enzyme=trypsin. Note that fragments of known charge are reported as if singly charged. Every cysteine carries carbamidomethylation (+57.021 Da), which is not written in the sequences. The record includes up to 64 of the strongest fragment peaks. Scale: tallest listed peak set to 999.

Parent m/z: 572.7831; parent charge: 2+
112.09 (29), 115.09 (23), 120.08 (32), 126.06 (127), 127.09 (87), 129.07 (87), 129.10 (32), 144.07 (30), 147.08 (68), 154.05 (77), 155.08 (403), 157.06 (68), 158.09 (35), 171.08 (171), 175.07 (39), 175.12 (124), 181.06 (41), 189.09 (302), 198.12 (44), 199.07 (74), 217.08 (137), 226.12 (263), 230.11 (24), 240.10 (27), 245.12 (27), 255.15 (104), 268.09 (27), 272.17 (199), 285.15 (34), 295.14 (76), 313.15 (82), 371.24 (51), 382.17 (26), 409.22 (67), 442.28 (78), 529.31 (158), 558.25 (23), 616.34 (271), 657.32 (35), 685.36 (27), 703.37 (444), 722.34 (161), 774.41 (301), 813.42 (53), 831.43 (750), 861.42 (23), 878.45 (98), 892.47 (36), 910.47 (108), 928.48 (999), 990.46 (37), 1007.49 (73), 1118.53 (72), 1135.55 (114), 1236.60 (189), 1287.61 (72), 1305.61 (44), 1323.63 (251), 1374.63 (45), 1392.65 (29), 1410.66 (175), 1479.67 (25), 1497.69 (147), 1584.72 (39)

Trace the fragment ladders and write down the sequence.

Precursor record: m/z 572.7831 | charge 2+ | neutral mass 1143.552 Da.

Take water plus a proton (19.018) as the start and read the y series from the C-terminus:
y1 175.12: +156.10 = R
y2 272.17: +97.05 = P
y3 371.24: +99.07 = V
y4 442.28: +71.04 = A
y5 529.31: +87.03 = S
y6 616.34: +87.03 = S
y7 703.37: +87.03 = S
y8 774.41: +71.04 = A
y9 831.43: +57.02 = G
y10 928.48: +97.05 = P
Going from the last y ion to the whole peptide (MH+): 216.08 = perhaps D + T, or E + S (order unknown)

Reading, N- to C-terminus: [gap 216.08]PGASSSAVPR (unresolved stretches are given as masses).

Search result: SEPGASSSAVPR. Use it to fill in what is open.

216.08: SE, 216.075 by calculation
The peptide's calculated mass is 1143.552 Da.

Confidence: 99%
Assignments: 112.09 imm(R-NH3); 127.09 PG-CO internal; 129.07 GA internal; 147.08 SS-CO internal; 155.08 PG internal; 157.06 SS-H2O internal; 158.09 y1-NH3; 175.07 SS internal; 175.12 y1; 189.09 a2; 199.07 b2-H2O; 217.08 b2; 226.12 PGA internal; 255.15 y2-NH3; 272.17 y2; 313.15 PGAS internal; 371.24 y3; 442.28 y4; 529.31 y5; 616.34 y6; 685.36 y7-H2O; 703.37 y7; 774.41 y8; 813.42 y9-H2O; 831.43 y9; 910.47 y10-H2O; 928.48 y10